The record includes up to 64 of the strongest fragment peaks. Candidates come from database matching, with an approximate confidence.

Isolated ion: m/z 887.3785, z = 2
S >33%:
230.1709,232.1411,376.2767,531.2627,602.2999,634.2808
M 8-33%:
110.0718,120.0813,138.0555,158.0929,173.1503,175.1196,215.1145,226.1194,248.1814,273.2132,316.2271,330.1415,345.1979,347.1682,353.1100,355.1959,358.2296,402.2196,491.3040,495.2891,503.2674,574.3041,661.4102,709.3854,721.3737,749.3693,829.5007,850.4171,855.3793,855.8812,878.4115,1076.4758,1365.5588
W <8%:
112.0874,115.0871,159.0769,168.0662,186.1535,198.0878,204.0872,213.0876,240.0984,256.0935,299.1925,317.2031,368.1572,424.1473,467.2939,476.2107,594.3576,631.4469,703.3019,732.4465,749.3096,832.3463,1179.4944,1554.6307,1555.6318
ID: (+229.16)-DGEAFEM(+15.99)N(+0.98)GTEDGR
Certainty: 99%
Precursor error: +3.5 ppm; Intensity explained: 63%; Cleavages seen: 12 of 13; Protein's organism: Mus musculus; Observed mass: 1772.742 Da
Explained peaks: 175.1196 (y1 +R) | 232.1411 (y2 +G) | 347.1682 (y3 +D) | 476.2107 (y4 +E) | 634.2808 (y6 +GT) | 749.3096 (y7 +N(+0.98)) | 345.1979 (b1 +(+229.16)-D) | 402.2196 (b2 +G) | 531.2627 (b3 +E) | 602.2999 (b4 +A) | 749.3693 (b5 +F) | 878.4115 (b6 +E) | 158.0929 (y1-NH3) | 215.1145 (y2-NH3) | 330.1415 (y3-NH3) | 832.3463 (y8-CH4SO) | 1365.5588 (y13-CH4SO) | 1076.4758 (b8-CH4SO) | 1179.4944 (b9-H2O) | 317.2031 (a1) | 503.2674 (a3) | 574.3041 (a4) | 721.3737 (a5) | 850.4171 (a6) | 855.3793 (precursor-CH4SO²⁺) | 159.0769 (int GT) | 112.0874 (imm(R-NH3)) | 120.0813 (imm(F)) | 230.1709 (intact tag) | 855.8812 (precursor-CH4SO²⁺ isotope)

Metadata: Biological source: Mus musculus. Experimental condition: strain: C57BL/6J; material: pancreatic islets.